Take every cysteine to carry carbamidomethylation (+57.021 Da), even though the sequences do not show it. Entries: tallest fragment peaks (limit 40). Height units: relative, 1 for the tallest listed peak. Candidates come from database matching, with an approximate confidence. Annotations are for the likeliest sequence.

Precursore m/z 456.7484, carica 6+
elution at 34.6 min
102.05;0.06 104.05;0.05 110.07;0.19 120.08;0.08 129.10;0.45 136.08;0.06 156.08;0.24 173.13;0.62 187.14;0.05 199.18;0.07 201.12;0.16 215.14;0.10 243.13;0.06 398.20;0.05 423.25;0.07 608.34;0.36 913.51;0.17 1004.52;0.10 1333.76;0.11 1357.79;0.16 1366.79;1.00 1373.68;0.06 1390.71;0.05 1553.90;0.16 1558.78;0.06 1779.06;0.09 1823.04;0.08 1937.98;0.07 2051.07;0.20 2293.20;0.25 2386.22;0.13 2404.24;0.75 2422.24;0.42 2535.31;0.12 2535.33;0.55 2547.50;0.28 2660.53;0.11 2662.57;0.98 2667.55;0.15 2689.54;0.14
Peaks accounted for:
y1: 156.08
y3: 398.20
y5: 608.34
y16: 1937.98
y17: 2051.07
y19: 2293.20
y20: 2422.24
y21: 2535.33
b2: 201.12
y20-18: 2404.24
a2: 173.13
IE-28 internal: 215.14
IE internal: 243.13
imm(E): 102.05
imm(H): 110.07
Top candidate: SLIENKIESHRHELQGQKPLLEH
Confidence: fairly high, 90%
Competing matches: nothing close
Mods: none
Molecular formula: C119H195N37O37
Calculated mass: 2734.4515 Da
Intensity explained: 46%
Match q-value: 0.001
Taxon: Homo sapiens
Order not shown by the fragments: S1-L2, N5-K6, E8-K18, P19-L20, L21-E22

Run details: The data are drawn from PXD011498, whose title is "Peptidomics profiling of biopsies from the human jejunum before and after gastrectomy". Source organism: Homo sapiens. Sample details: material: jejunum biopsy tissue; extract: peptides, guanidine HCl homogenate, acetonitrile precipitation, HLB solid phase extraction, reduced and alkylated. No protease digestion was performed before the peptides were measured. The mass spectrometer was Q Exactive.